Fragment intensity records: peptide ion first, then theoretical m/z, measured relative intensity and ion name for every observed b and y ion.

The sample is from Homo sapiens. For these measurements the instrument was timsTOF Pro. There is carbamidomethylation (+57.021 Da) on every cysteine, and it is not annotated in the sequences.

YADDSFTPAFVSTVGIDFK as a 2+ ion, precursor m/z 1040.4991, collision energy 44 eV
- 294.1812,0.339 <y2>
- 465.1616,1.000 <b4>
- 552.1936,0.774 <b5>
- 579.3137,0.936 <y5>
- 678.3821,0.823 <y6>
- 699.2620,0.791 <b6>
- 779.4298,0.709 <y7>
- 800.3098,0.807 <b7>
- 866.4618,0.823 <y8>
- 965.5302,0.661 <y9>
- 1112.5986,0.758 <y10>
- 1115.4680,0.210 <b10>
- 1280.6885,0.355 <y12>
- 1381.7362,0.645 <y13>

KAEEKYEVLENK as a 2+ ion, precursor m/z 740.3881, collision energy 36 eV
- 261.1557,0.369 <y2>
- 329.1819,0.338 <b3>
- 390.1983,1.000 <y3>
- 458.2245,0.275 <b4>
- 503.2824,0.662 <y4>
- 586.3195,0.347 <b5>
- 602.3508,0.216 <y5>
- 731.3934,0.203 <y6>
- 749.3828,0.050 <b6>
- 878.4254,0.198 <b7>
- 894.4567,0.338 <y7>
- 977.4938,0.261 <b8>
- 1022.5517,0.324 <y8>
- 1090.5779,0.234 <b9>
- 1151.5942,0.090 <y9>
- 1219.6205,0.342 <b10>
- 1280.6368,0.117 <y10>
- 1351.6740,0.045 <y11>

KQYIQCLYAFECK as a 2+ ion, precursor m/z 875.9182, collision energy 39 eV
- 257.1608,0.781 <b2>
- 436.1860,0.781 <y3>
- 533.3082,0.493 <b4>
- 583.2545,0.973 <y4>
- 654.2916,1.000 <y5>
- 817.3549,0.644 <y6>
- 821.3975,0.315 <b6>
- 930.4390,0.685 <y7>
- 934.4815,0.835 <b7>
- 1097.5448,0.521 <b8>
- 1168.5819,0.343 <b9>
- 1218.5282,0.726 <y9>
- 1315.6504,0.315 <b10>

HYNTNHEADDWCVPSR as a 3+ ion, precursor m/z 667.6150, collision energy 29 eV
- 301.1295,0.599 <b2>
- 359.2037,0.977 <y3>
- 384.1646,0.638 <b6^2>
- 415.1725,0.512 <b3>
- 448.6859,0.937 <b7^2>
- 458.2722,0.323 <y4>
- 484.2045,0.897 <b8^2>
- 516.2202,0.354 <b4>
- 541.7180,0.315 <b9^2>
- 599.2314,1.000 <b10^2>
- 618.3028,0.803 <y5>
- 630.2631,0.708 <b5>
- 686.2910,0.496 <y11^2>
- 692.2711,0.394 <b11^2>
- 743.3124,0.339 <y12^2>
- 767.3220,0.331 <b6>
- 772.2864,0.346 <b12^2>
- 793.8362,0.402 <y13^2>
- 804.3821,0.771 <y6>
- 850.8577,0.496 <y14^2>
- 919.4091,0.173 <y7>
- 932.3894,0.630 <y15^2>
- 1034.4360,0.402 <y8>
- 1082.4286,0.386 <b9>
- 1105.4731,0.087 <y9>
- 1197.4556,0.228 <b10>
- 1234.5157,0.236 <y10>
- 1383.5349,0.465 <b11>

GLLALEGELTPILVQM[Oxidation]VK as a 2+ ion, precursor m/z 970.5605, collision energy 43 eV
- 246.1812,0.536 <y2>
- 284.1969,0.512 <b3>
- 355.2340,0.520 <b4>
- 393.2166,0.409 <y3>
- 468.3181,0.583 <b5>
- 521.2752,0.386 <y4>
- 597.3607,0.291 <b6>
- 620.3436,0.457 <y5>
- 654.3821,0.457 <b7>
- 733.4277,0.354 <y6>
- 783.4247,0.693 <b8>
- 896.5088,1.000 <b9>
- 943.5645,0.402 <y8>
- 997.5565,0.480 <b10>
- 1044.6122,0.599 <y9>
- 1157.6963,0.307 <y10>
- 1207.6932,0.236 <b12>
- 1286.7389,0.307 <y11>
- 1343.7603,0.087 <y12>
- 1419.8457,0.653 <b14>

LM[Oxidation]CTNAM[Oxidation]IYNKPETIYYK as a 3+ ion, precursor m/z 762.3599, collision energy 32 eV
- 261.1267,0.777 <b2>
- 310.1761,0.491 <y2>
- 421.1574,0.357 <b3>
- 473.2395,0.518 <y3>
- 521.2844,0.991 <y8^2>
- 522.2051,0.438 <b4>
- 578.3058,0.750 <y9^2>
- 586.3235,0.232 <y4>
- 636.2480,0.205 <b5>
- 659.8375,0.581 <y10^2>
- 687.3712,0.464 <y5>
- 707.2851,0.312 <b6>
- 789.8973,0.491 <y12^2>
- 825.4158,0.723 <y13^2>
- 882.4373,0.411 <y14^2>
- 913.4666,0.223 <y7>
- 932.9611,1.000 <y15^2>
- 967.4046,0.428 <b8>
- 1012.9764,0.536 <y16^2>
- 1041.5615,0.250 <y8>
- 1086.4941,0.411 <y17^2>
- 1130.4679,0.223 <b9>
- 1318.6677,0.107 <y10>

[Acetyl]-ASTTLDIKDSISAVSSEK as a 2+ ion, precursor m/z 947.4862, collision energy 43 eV
- 276.1554,0.612 <y2>
- 363.1874,0.745 <y3>
- 403.1823,1.000 <b4>
- 450.2195,0.816 <y4>
- 549.2878,0.775 <y5>
- 620.3250,0.521 <y6>
- 631.2933,0.541 <b6>
- 707.3570,0.490 <y7>
- 744.3774,0.490 <b7>
- 872.4724,0.133 <b8>
- 907.4731,0.235 <y9>
- 987.4993,0.592 <b9>
- 1022.5001,0.500 <y10>
- 1150.5950,0.255 <y11>
- 1263.6791,0.571 <y12>
- 1345.6846,0.500 <b13>
- 1378.7061,0.326 <y13>